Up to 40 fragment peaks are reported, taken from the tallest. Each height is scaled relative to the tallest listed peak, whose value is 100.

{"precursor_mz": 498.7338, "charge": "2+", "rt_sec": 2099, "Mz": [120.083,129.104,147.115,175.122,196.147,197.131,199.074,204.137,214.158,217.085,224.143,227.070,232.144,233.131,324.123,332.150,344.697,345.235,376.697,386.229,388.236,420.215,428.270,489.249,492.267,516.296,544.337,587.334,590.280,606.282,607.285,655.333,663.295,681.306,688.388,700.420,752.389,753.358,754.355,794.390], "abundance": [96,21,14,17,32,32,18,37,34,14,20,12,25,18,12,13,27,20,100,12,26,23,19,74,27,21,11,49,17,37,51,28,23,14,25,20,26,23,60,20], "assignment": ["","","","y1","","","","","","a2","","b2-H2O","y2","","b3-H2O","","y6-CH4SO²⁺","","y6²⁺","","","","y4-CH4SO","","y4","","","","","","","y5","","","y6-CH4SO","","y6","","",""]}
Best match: EDPYM[+15.9949]LGR
Probability correct: 0.99
Could also be: none close
Monoisotopic mass: 995.4382 Da | Precursor mass error: +14.9 ppm | Bonds covered: 5 of 7 | Protein: Phosphopentomutase (deoB, A0A1D2KBN2) | Taxon: Brochothrix thermosphacta | Neutral mass: 995.453 Da | Order taken from the database: E1-D2, M5-L6
Apparently also in the isolation window: HEQNATLIAQGVGR/3 at m/z 498.61, with 388.24 (y4), 516.30 (y5), 587.33 (y6), 681.31 (b6), 700.42 (y7), 794.39 (b7)

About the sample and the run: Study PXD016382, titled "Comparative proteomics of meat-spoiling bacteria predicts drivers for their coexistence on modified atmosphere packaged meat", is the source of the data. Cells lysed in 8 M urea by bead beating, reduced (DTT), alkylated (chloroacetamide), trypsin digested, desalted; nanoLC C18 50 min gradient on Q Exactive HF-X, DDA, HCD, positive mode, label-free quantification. Sample details: material: bacterial cells; medium: meat simulation medium; time: exponential growth phase. The peptides result from digestion with trypsin. The instrument in this experiment was Q Exactive HF-X; ions were fragmented by HCD.